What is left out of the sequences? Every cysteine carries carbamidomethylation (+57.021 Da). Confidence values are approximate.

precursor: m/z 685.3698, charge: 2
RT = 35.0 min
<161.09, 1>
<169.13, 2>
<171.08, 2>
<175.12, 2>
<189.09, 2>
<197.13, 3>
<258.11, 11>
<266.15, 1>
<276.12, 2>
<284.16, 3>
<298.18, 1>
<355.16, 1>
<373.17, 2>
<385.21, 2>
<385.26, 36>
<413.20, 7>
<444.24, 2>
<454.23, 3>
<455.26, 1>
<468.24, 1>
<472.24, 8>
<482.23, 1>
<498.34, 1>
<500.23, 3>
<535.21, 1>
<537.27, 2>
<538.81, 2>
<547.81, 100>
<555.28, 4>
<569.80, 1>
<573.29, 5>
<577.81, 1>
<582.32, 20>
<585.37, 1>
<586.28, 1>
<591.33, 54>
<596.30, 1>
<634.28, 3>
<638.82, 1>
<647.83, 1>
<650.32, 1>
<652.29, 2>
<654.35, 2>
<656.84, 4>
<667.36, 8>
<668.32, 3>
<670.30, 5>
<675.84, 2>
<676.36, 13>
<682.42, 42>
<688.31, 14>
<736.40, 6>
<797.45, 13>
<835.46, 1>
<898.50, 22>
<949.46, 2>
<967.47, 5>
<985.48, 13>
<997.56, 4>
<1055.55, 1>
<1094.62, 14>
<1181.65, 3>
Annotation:
175.12,y1
385.26,y3
498.34,y4
585.37,y5
682.42,y6
797.45,y7
898.50,y8
997.56,y9
1094.62,y10
547.81,y10++
1181.65,y11
591.33,y11++
189.09,b2
276.12,b3
373.17,b4
472.24,b5
573.29,b6
688.31,b7
985.48,b10
538.81,y10-H2O++
582.32,y11-H2O++
171.08,b2-H2O
258.11,b3-H2O
355.16,b4-H2O
454.23,b5-H2O
555.28,b6-H2O
670.30,b7-H2O
967.47,b10-H2O
161.09,a2
444.24,a5
676.36,prec-H2O++
169.13,int PV-CO
197.13,int PV
266.15,int SPV-H2O
284.16,int SPV
298.18,int PVT
413.20,int PVTD
Peptide call: STSPVTDPSIPIR
Match confidence: near certain
Precursor error: +0.1 ppm | Share of listed intensity explained: 89% | Cleavages seen: 10 of 12 | Neutral mass: 1368.725 Da | Order not fixed by the main ion series: S1-T2, P11-I12

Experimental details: Sample conditions: run type: standard. Tandem mass spectra were obtained by HCD. Sample: chemically synthesised peptides.